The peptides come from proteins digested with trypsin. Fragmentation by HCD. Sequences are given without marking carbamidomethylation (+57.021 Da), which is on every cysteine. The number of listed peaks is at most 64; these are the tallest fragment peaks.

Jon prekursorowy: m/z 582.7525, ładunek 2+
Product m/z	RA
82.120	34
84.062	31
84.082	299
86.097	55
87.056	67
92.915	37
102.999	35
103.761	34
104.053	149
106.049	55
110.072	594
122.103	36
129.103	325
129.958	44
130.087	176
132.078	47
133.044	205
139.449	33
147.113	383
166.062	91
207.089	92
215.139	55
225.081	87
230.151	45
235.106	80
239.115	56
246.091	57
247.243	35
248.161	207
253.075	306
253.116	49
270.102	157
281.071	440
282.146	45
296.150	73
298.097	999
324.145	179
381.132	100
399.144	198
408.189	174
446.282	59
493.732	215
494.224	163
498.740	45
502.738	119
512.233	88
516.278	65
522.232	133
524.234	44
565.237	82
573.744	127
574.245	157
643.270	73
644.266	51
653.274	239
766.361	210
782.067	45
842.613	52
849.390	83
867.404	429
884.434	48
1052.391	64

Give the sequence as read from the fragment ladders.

With a charge of 2+, the precursor at m/z 582.7525 amounts to 1163.490 Da as a neutral molecule.

Stepping through the y ions from the C-terminus, beginning from water plus a proton (19.018):
y1 147.113: +128.095 = K
y2 248.161: +101.048 = T
y3 408.189: +160.028 = C(+57.02)
y4 522.232: +114.043 = N
y5 653.274: +131.042 = M
y6 766.361: +113.087 = L/I
y7 867.404: +101.043 = T
From the final y ion to the whole peptide (MH+): 297.09 = a gap (could be C(+57.02) + H, in either order)

Starting from a proton (1.007), the b series reads from the N-terminus:
b2 298.097: +297.090 = a gap (could be C(+57.02) + H, in either order)
b3 399.144: +101.047 = T
b4 512.233: +113.089 = L/I
b5 643.270: +131.037 = M

These steps get as far as [297.090]TLMNCTK, leaving the gaps open. L stands for leucine or isoleucine, which have the same mass.

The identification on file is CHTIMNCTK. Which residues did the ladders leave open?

297.090 = C(cam)H (calculated 297.090)
Peptide mass: 1163.489 Da (calculated).

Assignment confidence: high
Matched peaks:
84.08,imm K-NH3
86.10,imm L/I
87.06,imm N
104.05,imm M
110.07,imm H
129.10,y1-H2O
130.09,y1-NH3
133.04,a1
147.11,y1
215.14,int(TI)
230.15,y2-H2O
239.12,int(HT)
246.09,int(MN)
248.16,y2
270.10,a2
298.10,b2
381.13,b3-H2O
399.14,b3
408.19,y3
493.73,y8-H2O 2+
494.22,b4-H2O
502.74,y8 2+
512.23,b4
522.23,y4
573.74,precursor-H2O 2+
574.25,precursor-NH3 2+
643.27,b5
653.27,y5
766.36,y6
849.39,y7-H2O
867.40,y7